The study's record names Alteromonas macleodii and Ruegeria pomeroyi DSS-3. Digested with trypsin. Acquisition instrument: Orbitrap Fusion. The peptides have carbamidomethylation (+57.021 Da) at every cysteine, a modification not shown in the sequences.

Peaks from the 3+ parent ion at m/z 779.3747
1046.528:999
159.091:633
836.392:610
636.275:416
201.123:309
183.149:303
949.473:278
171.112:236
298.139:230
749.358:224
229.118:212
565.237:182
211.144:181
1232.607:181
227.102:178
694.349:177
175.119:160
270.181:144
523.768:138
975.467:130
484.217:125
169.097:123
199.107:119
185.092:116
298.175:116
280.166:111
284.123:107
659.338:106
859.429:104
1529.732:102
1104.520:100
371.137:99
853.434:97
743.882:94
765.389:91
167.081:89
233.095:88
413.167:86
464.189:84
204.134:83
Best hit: GLVTSAYDPAEWPLSLATCER
Conf.: 90%
Mods: only the fixed ones
Theoretical neutral mass: 2335.1154 Da
Intensity explained: 79%
Neutral mass: 2335.102 Da
Order not fixed by the main ion series: G1-L2, T4-D8, P9-A10, C19-E20
Fragment matches:
1046.528:999 (y9)
159.091:633 (imm(W))
836.392:610 (y7)
636.275:416 (y5)
201.123:309 (int VT)
183.149:303 (int PL-CO)
949.473:278 (y8)
171.112:236 (b2)
298.139:230 (int PAE)
749.358:224 (y6)
229.118:212 (unassigned)
565.237:182 (y4)
211.144:181 (int PL)
1232.607:181 (y10)
227.102:178 (unassigned)
694.349:177 (unassigned)
175.119:160 (y1)
270.181:144 (b3)
523.768:138 (y9^2+)
975.467:130 (b10)
484.217:125 (int PAEW)
169.097:123 (int PA)
199.107:119 (unassigned)
185.092:116 (unassigned)
298.175:116 (int PLS)
280.166:111 (int PLS-H2O)
284.123:107 (int DPA)
659.338:106 (unassigned)
859.429:104 (unassigned)
1529.732:102 (y13)
1104.520:100 (b11)
371.137:99 (unassigned)
853.434:97 (unassigned)
743.882:94 (unassigned)
765.389:91 (unassigned)
167.081:89 (unassigned)
233.095:88 (unassigned)
413.167:86 (int DPAE)
464.189:84 (y3)
204.134:83 (unassigned)